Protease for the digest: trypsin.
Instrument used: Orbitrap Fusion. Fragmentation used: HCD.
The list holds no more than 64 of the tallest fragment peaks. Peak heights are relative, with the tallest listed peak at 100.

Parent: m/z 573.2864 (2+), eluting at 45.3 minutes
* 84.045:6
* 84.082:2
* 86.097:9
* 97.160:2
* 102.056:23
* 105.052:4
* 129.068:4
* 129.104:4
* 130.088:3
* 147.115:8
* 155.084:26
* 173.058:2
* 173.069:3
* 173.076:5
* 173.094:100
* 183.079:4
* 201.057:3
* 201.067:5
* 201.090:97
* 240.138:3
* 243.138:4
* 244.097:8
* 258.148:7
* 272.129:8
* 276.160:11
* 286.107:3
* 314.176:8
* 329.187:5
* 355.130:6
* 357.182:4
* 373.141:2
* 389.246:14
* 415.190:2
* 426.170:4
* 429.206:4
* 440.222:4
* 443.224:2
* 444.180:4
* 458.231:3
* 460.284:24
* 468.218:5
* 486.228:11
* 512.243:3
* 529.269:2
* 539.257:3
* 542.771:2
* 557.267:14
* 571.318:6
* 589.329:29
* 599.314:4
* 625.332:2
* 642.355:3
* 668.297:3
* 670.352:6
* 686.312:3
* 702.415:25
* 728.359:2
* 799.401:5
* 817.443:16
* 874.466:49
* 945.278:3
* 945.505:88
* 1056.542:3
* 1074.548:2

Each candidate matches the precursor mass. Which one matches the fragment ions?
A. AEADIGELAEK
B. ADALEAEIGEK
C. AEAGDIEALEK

AEAGDIEALEK, option C. Tally of matched b and y ions: 11 for A, 3 for B and 15 for C.

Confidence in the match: 99%
Ions assigned:
imm(E-H2O): 84.045
imm(K-NH3): 84.082
imm(L/I): 86.097
imm(E): 102.056
internal AG: 129.068
y1-H2O+: 129.104
y1-NH3+: 130.088
y1+: 147.115
internal GD: 173.058
a2+: 173.094
b2-H2O+: 183.079
b2+: 201.090
internal IE: 243.138
internal AGD: 244.097
y2-H2O+: 258.148
b3+: 272.129
y2+: 276.160
internal IEA: 314.176
internal AGDI: 357.182
internal EAGD: 373.141
y3+: 389.246
internal GDIE: 415.190
b5-H2O+: 426.170
internal DIEA: 429.206
internal EALE: 443.224
b5+: 444.180
y4+: 460.284
y10-NH3++: 529.269
b6-H2O+: 539.257
b6+: 557.267
y5-H2O+: 571.318
y5+: 589.329
b7-H2O+: 668.297
b7+: 686.312
y6+: 702.415
y7+: 817.443
y8+: 874.466
y9+: 945.505
y10-H2O+: 1056.542
y10+: 1074.548